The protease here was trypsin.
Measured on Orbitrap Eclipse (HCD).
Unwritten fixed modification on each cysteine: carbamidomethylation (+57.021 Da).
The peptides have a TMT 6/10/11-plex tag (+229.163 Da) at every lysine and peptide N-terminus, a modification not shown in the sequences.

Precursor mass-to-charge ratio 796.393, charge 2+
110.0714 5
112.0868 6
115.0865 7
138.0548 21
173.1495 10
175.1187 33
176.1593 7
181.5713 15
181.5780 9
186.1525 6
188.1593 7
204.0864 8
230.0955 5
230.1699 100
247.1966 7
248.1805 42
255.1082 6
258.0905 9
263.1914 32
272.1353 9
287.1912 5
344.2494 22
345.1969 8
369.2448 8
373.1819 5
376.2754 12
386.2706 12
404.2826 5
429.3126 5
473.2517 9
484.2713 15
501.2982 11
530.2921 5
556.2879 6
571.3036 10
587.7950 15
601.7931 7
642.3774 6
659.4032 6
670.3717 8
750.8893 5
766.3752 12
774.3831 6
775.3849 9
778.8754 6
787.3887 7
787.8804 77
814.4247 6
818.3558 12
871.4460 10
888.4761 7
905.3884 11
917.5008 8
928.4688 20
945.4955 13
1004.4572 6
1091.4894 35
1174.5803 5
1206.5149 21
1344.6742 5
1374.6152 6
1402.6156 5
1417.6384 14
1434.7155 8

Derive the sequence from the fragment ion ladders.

Precursor m/z = 796.393, charge = 2+, neutral mass = 1590.771 Da.

The y series goes from the C-terminus, and its starting value is water plus a proton (19.018):
y1 175.1187: +156.1009 = R
y? 818.3558: +643.2371 = residues left unassigned
y? 905.3884: +87.0326 = S
y? 1004.4572: +99.0688 = V
y? 1091.4894: +87.0322 = S
y? 1206.5149: +115.0255 = D
What is left from the last y ion to MH+: 385.26 = R with the terminal +229.16

With a proton (1.007) as the starting point, the b ladder from the N-terminus reads:
b1 386.2706: +385.2633 = R with the terminal +229.16
b2 501.2982: +115.0276 = D
b? 888.4761: +387.1779 = residues left unassigned
b? 945.4955: +57.0194 = G

Between the cleavages of b 888.4761 and y 818.3558, by the precursor mass: 114.05 = tentatively N, or G + G
Between the cleavages of b 945.4955 and y 175.1187, by the precursor mass: 472.17 = residues left unassigned

These steps get as far as RDSVS[gap 114.05]G[gap 472.17]R, leaving the gaps open.

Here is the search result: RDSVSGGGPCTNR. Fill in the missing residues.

114.05: GG, 114.043 by calculation
472.17: PC[+57.0215]TN, 472.174 by calculation
The peptide's calculated mass is 1590.774 Da.

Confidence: 0.99
Fragment matches: 230.1699 (intact tag); 787.8804 (prec-NH3^2+); 1091.4894 (y11); 175.1187 (y1); 1206.5149 (y12); 928.4688 (b8-NH3); 484.2713 (b2-NH3); 945.4955 (b8); 386.2706 (b1); 818.3558 (y8); 501.2982 (b2); 905.3884 (y9); 571.3036 (b3-NH3); 871.4460 (b7-NH3); 272.1353 (y2-NH3); 473.2517 (b8^2+); 258.0905 (int PC); 670.3717 (b4-NH3); 917.5008 (a8); 787.3887 (prec-H2O^2+); 601.7931 (b10^2+); 888.4761 (b7); 1004.4572 (y10); 112.0868 (R-NH3 immonium); 814.4247 (b6-NH3); 373.1819 (y3-NH3); 230.0955 (int PC-CO)